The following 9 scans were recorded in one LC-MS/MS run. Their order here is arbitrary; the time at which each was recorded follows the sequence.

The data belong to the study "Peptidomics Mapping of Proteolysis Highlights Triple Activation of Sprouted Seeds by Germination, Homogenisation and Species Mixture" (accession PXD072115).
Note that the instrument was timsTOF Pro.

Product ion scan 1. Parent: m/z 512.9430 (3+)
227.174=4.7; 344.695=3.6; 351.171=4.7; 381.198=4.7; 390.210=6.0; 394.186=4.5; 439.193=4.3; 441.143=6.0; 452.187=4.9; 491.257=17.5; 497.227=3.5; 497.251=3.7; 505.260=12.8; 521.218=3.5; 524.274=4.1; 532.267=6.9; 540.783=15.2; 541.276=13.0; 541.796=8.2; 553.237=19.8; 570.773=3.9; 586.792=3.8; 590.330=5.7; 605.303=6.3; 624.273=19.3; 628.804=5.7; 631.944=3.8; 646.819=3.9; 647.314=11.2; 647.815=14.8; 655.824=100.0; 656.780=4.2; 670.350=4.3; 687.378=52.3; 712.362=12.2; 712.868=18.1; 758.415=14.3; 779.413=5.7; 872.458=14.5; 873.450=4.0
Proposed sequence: LITEAHNAPVTSQR
Reliability: 99%
Competing matches: none in contention
Assignments: b2 = 227.174; b7-18(2+) = 381.198; y3 = 390.210; internal AHNA = 394.186; internal TEAH = 439.193; internal EAHN = 452.187; y4 = 491.257; y9(2+) = 505.260; y10-17(2+) = 532.267; y10(2+) = 540.783; y5 = 590.330; y11(2+) = 605.303; y12-18(2+) = 646.819; y12-17(2+) = 647.314; y12-17(2+) iso1 = 647.815; y12(2+) = 655.824; y6-17 = 670.350; y6 = 687.378; y13(2+) = 712.362; y13(2+) iso1 = 712.868; y7 = 758.415; b7 = 779.413; y8 = 872.458
RT (min): 12.2

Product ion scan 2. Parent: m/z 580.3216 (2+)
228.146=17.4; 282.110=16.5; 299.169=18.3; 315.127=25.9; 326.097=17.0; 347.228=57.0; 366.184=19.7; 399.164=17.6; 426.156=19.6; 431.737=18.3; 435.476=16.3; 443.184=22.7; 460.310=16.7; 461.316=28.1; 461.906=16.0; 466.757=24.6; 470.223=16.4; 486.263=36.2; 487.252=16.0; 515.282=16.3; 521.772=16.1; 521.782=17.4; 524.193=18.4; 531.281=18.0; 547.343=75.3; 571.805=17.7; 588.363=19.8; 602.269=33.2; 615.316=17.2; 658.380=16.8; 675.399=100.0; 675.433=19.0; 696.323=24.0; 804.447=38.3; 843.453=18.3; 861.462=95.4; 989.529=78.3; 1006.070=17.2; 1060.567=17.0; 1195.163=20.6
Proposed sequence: VAGAGEQSLSLK
Reliability: 99%
Competing matches: none in contention
Assignments: b4 = 299.169; internal GEQ = 315.127; y3 = 347.228; y4 = 460.310; y9(2+) = 466.757; y10-18(2+) = 486.263; y11-18(2+) = 521.782; y5 = 547.343; p-17(2+) = 571.805; y6-17 = 658.380; y6 = 675.399; y7 = 804.447; y8-18 = 843.453; y8 = 861.462; y10 = 989.529; y11 = 1060.567
RT (min): 18.5

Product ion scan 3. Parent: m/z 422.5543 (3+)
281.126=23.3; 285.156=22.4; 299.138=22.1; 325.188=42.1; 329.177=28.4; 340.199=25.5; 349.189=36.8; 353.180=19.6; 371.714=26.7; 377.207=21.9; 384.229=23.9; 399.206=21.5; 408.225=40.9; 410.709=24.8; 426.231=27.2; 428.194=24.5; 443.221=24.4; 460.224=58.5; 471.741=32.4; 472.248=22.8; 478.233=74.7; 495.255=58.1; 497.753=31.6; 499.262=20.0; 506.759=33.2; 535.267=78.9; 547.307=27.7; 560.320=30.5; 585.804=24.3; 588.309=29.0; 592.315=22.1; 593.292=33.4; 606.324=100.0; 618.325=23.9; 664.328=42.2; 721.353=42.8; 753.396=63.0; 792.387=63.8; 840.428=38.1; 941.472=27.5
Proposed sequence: PVGATSFKEAMK
Reliability: 99%
Competing matches: none in contention
Assignments: b4 = 325.188; y3 = 349.189; y6(2+) = 377.207; b5-18 = 408.225; b5 = 426.231; y4-18 = 460.224; y4 = 478.233; b6-18 = 495.255; y9-18(2+) = 497.753; y9(2+) = 506.759; y10(2+) = 535.267; y5-18 = 588.309; y5 = 606.324; y6 = 753.396; y7 = 840.428; y8 = 941.472
RT (min): 17.9

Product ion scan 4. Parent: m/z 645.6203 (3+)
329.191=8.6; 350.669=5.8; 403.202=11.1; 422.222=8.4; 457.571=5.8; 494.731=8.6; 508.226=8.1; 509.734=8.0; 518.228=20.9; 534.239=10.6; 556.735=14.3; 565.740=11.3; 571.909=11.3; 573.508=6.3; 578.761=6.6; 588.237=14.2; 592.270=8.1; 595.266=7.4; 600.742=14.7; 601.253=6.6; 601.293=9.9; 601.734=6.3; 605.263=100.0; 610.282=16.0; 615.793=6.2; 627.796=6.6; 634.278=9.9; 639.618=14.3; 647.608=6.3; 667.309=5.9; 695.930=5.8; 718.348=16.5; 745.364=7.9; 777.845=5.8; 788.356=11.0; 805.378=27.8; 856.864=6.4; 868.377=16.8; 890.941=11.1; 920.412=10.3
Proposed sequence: ETHELGSNFDSLSDRNN
Reliability: 99%
Competing matches: none in contention
Assignments: y6-18(2+) = 350.669; y3 = 403.202; b9(2+) = 508.226; y4 = 518.228; y9(2+) = 534.239; b10-18(2+) = 556.735; b10(2+) = 565.740; y5-17 = 588.237; b5-18 = 592.270; b11-17(2+) = 600.742; y5 = 605.263; b5 = 610.282; p-18(3+) = 639.618; b6 = 667.309; y6 = 718.348; y7-17 = 788.356; y7 = 805.378; b8 = 868.377; y8 = 920.412
RT (min): 22.5

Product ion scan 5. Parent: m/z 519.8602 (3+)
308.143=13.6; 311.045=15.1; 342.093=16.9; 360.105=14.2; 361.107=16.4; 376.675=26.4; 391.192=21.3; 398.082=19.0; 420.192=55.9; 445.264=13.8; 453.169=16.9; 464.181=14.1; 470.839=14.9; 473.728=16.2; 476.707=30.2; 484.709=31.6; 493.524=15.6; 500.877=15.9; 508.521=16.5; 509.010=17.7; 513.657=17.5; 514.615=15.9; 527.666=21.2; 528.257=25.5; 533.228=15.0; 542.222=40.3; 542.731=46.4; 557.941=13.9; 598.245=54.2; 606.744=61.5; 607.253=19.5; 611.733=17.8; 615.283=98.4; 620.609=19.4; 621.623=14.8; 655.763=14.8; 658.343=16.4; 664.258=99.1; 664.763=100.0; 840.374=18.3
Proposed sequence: DDDEDESHSHESR
Reliability: 99%
Competing matches: none in contention
Assignments: y5(2+) = 308.143; internal DDE-18 = 342.093; internal DDE = 360.105; y6(2+) = 376.675; y3 = 391.192; y7(2+) = 420.192; y8(2+) = 484.709; y4 = 528.257; y9-18(2+) = 533.228; y9(2+) = 542.222; y10(2+) = 606.744; y5 = 615.283; y11(2+) = 664.258; y11(2+) iso1 = 664.763
RT (min): 4.7

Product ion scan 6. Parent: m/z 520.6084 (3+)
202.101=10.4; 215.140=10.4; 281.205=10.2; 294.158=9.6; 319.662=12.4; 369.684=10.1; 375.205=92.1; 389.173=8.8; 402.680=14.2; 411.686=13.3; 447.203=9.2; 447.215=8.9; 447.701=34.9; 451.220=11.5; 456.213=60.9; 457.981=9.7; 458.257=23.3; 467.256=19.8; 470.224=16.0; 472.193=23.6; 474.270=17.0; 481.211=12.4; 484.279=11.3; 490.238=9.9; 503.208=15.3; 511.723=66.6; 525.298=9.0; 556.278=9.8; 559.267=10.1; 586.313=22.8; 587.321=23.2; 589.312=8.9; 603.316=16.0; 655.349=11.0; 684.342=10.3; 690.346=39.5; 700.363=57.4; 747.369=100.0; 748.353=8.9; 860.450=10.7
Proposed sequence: SEKIQNLGSEVPMK
Reliability: 99%
Competing matches: none in contention
Assignments: y3 = 375.205; b4 = 458.257; y4 = 474.270; b5 = 586.313; y5 = 603.316; y6 = 690.346; b6 = 700.363; y7 = 747.369; y8 = 860.450
RT (min): 21.1

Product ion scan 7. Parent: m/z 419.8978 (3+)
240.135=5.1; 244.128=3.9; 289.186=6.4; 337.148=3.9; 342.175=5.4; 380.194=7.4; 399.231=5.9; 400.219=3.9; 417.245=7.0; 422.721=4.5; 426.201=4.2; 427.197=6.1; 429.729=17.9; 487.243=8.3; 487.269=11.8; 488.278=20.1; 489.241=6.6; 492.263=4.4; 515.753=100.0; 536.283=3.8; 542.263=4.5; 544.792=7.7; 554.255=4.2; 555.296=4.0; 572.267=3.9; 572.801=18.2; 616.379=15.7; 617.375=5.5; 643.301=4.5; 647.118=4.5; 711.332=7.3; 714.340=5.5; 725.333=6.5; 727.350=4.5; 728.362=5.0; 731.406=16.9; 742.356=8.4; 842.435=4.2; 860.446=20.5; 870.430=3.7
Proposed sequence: IGNIEDKAQAAK
Reliability: 99%
Competing matches: none in contention
Assignments: y3 = 289.186; internal AQAA = 342.175; y4-17 = 400.219; y4 = 417.245; y9(2+) = 487.269; y5 = 488.278; y11(2+) = 572.801; y6 = 616.379; y7 = 731.406; y8-18 = 842.435; y8 = 860.446
RT (min): 10.9

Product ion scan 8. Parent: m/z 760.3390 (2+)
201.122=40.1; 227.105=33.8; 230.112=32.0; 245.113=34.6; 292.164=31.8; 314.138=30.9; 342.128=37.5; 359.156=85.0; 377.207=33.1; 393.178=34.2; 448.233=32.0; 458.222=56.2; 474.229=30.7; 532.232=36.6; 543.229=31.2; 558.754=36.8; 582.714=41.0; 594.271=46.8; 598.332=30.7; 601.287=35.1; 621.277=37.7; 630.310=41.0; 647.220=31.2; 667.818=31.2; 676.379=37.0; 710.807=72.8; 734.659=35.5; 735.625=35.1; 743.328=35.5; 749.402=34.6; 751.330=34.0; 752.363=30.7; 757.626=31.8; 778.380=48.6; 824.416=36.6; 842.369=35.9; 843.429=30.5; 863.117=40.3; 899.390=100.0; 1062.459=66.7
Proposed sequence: VTEGAYGGGMYGTEK
Reliability: 99%
Competing matches: none in contention
Assignments: b2 = 201.122; internal TEGA = 359.156; y3 = 377.207; y7(2+) = 393.178; b5 = 458.222; b6 = 621.277; y14(2+) = 710.807; p-18(2+) = 751.330; y8 = 842.369; y9 = 899.390; y10 = 1062.459
RT (min): 19.0

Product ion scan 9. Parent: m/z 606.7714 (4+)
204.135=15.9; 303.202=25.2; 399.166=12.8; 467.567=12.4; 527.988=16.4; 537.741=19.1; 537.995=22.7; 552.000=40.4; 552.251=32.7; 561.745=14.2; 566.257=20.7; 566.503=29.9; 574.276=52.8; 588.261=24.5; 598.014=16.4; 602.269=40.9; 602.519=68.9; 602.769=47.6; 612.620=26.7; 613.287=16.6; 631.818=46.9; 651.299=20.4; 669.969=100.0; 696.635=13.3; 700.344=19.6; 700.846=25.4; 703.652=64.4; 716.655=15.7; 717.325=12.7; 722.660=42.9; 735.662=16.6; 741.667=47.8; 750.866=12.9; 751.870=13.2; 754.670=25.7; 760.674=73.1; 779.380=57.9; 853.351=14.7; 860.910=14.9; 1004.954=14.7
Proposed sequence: GSGGGTGDDYGTHNTRGGGGMTGAVGK
Reliability: 99%
Competing matches: none in contention
Assignments: y2 = 204.135; y3 = 303.202; b6-18 = 399.166; y18(3+) = 574.276; p-18(4+) = 602.269; p-17(4+) = 602.519; p-17(4+) iso1 = 602.769; y19(3+) = 612.620; y14(2+) = 631.818; y21(3+) = 669.969; y15(2+) = 700.344; y15(2+) iso1 = 700.846; y22(3+) = 703.652; y23(3+) = 722.660; y24(3+) = 741.667; y16(2+) = 750.866; y25(3+) = 760.674; y17(2+) = 779.380; y18(2+) = 860.910
RT (min): 11.4